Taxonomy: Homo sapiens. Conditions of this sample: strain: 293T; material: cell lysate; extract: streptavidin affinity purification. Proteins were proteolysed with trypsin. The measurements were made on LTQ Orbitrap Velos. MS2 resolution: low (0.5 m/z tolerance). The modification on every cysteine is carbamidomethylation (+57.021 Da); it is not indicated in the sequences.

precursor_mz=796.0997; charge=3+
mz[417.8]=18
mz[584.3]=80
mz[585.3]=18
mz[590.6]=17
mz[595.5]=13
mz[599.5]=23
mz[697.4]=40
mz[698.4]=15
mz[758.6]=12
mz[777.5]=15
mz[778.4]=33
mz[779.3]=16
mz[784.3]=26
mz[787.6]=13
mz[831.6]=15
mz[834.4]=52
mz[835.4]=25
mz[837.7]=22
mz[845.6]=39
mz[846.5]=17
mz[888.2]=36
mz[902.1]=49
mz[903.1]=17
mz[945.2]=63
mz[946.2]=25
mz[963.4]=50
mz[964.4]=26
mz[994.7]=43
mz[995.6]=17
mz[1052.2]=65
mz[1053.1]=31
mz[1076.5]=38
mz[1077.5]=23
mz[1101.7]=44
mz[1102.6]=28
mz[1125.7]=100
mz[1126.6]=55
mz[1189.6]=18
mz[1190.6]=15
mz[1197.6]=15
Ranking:
* K(+8)FDVNTSAVQVLIEHIGNLDR(+10) (high)
Modified residues: a heavy SILAC label on K1 and a heavy SILAC label on R21 | Calculated monoisotopic mass: 2385.2771 Da | Mass error: +0.1 ppm | Explained intensity: 74% | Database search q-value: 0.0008 | Protein match: Clathrin heavy chain 1 (CLTC, Q00610) | Residues: 1074-1094 | Precursor neutral mass: 2385.277 Da
Fragment matches:
417.8,y7++
584.3,y5+
585.3,y5+ 13C
595.5,y10++
599.5,b11++
697.4,y6+
698.4,y6+ 13C
758.6,y13++
834.4,y7+
835.4,y7+ 13C
837.7,y15++
845.6,b15++
888.2,y16++
902.1,b16++
945.2,y17++
963.4,y8+
964.4,y8+ 13C
994.7,y18++
1052.2,y19++
1076.5,y9+
1077.5,y9+ 13C
1101.7,b20++
1125.7,y20++
1189.6,y10+
1190.6,y10+ 13C
1197.6,b11+